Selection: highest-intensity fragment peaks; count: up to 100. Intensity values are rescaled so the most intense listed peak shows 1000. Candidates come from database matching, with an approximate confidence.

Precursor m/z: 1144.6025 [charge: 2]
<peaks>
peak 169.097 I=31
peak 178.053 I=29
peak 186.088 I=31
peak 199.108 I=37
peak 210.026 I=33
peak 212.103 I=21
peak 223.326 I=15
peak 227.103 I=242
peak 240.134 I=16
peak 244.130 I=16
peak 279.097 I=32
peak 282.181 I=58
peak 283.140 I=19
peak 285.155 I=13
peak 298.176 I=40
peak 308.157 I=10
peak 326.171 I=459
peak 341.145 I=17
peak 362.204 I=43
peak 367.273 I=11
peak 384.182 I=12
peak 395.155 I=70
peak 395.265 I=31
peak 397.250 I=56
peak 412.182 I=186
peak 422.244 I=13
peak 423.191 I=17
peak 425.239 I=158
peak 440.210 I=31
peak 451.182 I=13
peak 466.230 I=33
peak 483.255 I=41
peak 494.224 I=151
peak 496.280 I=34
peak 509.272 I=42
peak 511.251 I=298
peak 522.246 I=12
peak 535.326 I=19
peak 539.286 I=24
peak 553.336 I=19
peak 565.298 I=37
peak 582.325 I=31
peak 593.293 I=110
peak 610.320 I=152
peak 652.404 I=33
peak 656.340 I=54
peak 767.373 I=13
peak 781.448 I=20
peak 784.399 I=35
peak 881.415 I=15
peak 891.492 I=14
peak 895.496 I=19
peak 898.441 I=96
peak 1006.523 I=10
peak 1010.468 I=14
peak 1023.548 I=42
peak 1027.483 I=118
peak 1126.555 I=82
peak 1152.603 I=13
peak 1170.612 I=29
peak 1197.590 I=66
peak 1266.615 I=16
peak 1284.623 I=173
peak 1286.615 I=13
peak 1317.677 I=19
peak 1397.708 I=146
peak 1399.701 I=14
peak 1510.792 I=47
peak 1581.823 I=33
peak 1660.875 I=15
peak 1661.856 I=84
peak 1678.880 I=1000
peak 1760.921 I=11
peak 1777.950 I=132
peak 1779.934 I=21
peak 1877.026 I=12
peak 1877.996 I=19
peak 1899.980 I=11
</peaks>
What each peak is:
y15+: 1678.88
internal PEV: 326.17
b5+: 511.25
internal PE: 227.10
b4+: 412.18
y11+: 1284.62
internal PEVV: 425.24
b6+: 610.32
b5-NH3+: 494.22
y12+: 1397.71
y16+: 1777.95
y8+: 1027.48
b6-NH3+: 593.29
y7+: 898.44
y15-NH3+: 1661.86
y9+: 1126.56
b4-NH3+: 395.16
y10+: 1197.59
internal PAI: 282.18
y5+: 656.34
y13+: 1510.79
y3+: 362.20
y4+: 509.27
a5+: 483.26
internal PE-CO: 199.11
y6+: 784.40
y14+: 1581.82
internal PAII: 395.27
b2+: 186.09
internal PA: 169.10
a6+: 582.33
internal NP: 212.10
b17+: 1779.93
internal PAIISA: 553.34
b3+: 283.14
internal NPE: 341.15
y11-H2O+: 1266.62
y15-H2O+: 1660.88
y7-NH3+: 881.42
b9+: 891.49
y8-NH3+: 1010.47
y6-NH3+: 767.37
y17+: 1877.03
y16-NH3+: 1760.92
Peptide: ANPEVVPAIISAVENQFFSQK, 99%
PTMs: none; Monoisotopic mass: 2287.1848 Da; Precursor mass error: +2.4 ppm; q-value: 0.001; From protein: Acetyl-coenzyme A synthetase 2 (ACS2, P52910); Residues: 661-681; Cleavage: one end was not made by the enzyme; Residues the ladder does not order: A1-N2, S19-K21

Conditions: The study's record names Chlamydomonas reinhardtii and Saccharomyces cerevisiae. Sample conditions: material: cell lysate; medium: full medium with 2% glucose; extract: GFP-Trap co-immunoprecipitation, on-bead tryptic digest. Digested with trypsin. Spectrometer: Q Exactive HF. Fragment peaks have been charge-reduced to 1+ wherever their charge could be determined.